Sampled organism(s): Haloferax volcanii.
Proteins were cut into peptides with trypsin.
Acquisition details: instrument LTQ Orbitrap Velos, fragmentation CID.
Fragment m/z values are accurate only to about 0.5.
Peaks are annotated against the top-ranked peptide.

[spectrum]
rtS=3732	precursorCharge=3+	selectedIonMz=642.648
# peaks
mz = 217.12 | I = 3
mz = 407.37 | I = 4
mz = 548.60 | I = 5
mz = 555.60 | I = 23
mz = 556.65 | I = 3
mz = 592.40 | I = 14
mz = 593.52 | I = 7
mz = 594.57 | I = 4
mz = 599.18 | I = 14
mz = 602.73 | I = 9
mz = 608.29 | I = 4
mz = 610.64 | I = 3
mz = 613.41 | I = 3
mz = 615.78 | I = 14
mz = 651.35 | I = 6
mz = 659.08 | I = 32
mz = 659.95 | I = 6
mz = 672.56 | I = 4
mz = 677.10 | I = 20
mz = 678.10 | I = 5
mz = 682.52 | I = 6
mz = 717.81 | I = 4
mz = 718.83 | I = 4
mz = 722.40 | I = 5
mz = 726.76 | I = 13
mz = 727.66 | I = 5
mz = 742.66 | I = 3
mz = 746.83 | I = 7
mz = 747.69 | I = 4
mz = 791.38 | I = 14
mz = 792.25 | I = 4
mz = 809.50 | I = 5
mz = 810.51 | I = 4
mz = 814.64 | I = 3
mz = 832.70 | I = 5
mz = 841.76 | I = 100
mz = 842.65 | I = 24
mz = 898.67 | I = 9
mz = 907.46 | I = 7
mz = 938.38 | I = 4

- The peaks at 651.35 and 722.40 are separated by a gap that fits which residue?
  Here the gap is 71.05, a match for alanine (A) with its residue mass of 71.04.

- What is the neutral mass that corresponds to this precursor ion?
  1924.922 Da, which is the difference m/z − 1.00728 multiplied by 3.

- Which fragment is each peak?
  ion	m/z
a(2)	217.12
y(3)	407.37
y(10)++	548.60
y(16)-H2O+++	555.60
y(11)++ or y(17)-H2O+++	599.18
b(12)++	602.73
y(5)	651.35
y(13)++	677.10
y(6)	722.40
y(14)++	726.76
y(7)-H2O or y(15)++	791.38
y(7)	809.50
y(16)++	841.76

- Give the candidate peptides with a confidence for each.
  1. LMTEVVGTGTKSAEDMTR (prob. 99%)

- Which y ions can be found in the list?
  y3, y5, y6, y7, y10, y13, y14 and y16.

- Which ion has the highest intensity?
  m/z 841.76 = y(16)++; the last 16 residues (TEVVGTGTKSAEDMTR), charge 2+.